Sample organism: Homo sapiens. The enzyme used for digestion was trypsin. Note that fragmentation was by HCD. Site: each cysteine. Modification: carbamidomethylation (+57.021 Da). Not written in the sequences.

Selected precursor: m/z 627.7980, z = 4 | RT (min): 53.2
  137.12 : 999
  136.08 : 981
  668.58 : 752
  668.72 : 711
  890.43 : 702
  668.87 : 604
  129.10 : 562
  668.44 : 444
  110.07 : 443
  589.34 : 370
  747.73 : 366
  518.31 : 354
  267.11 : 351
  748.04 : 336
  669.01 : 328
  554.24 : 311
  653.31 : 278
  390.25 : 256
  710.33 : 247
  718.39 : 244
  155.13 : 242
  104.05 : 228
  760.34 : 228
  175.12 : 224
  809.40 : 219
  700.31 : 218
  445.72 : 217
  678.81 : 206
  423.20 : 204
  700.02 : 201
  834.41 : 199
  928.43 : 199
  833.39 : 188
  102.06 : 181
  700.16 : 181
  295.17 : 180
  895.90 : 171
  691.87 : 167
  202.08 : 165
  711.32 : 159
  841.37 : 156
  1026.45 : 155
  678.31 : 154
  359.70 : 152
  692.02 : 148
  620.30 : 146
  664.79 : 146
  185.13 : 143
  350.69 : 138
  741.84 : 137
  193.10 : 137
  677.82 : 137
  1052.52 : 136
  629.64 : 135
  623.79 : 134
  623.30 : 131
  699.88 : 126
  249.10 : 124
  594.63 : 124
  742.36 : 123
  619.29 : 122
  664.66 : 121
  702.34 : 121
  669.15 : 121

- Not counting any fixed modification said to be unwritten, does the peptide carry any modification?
  Yes, it carries deamidation on Q2.

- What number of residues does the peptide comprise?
  23 amino acid residues.

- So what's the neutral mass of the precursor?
  First m/z − 1.00728, then × 4: 2507.163 Da.

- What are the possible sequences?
  HQ[Deamidated]GVMVGMGQKDSYVGDEAQSKR (99%)

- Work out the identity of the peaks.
  immonium E	102.06
immonium M	104.05
immonium H	110.07
immonium Y	136.08
y1	175.12
b2-H2O	249.10
b2	267.11
y5²⁺	295.17
y6-H2O²⁺	350.69
y6²⁺	359.70
y3	390.25
b4	423.20
y8²⁺	445.72
y4	518.31
b5	554.24
y5	589.34
y17³⁺	619.29
y11²⁺	620.30
b6	653.31
y12²⁺	677.82
y12²⁺ M+1	678.31
b13²⁺	678.81
b7	710.33
y6	718.39
b14²⁺	760.34
y15²⁺	834.41
b8	841.37
y8	890.43
b17²⁺	895.90
y17²⁺	928.43
b10	1026.45

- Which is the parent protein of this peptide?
  Actin, cytoplasmic 2 (ACTG1, P63261), residues 40 to 62 (other genes whose proteins hold it: 5).

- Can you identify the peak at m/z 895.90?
  m/z 895.90: b17²⁺, the first 17 residues (HQGVMVGMGQKDSYVGD), charge 2+.

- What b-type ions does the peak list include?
  b2, b4, b5, b6, b7, b8, b10, b13, b14 and b17.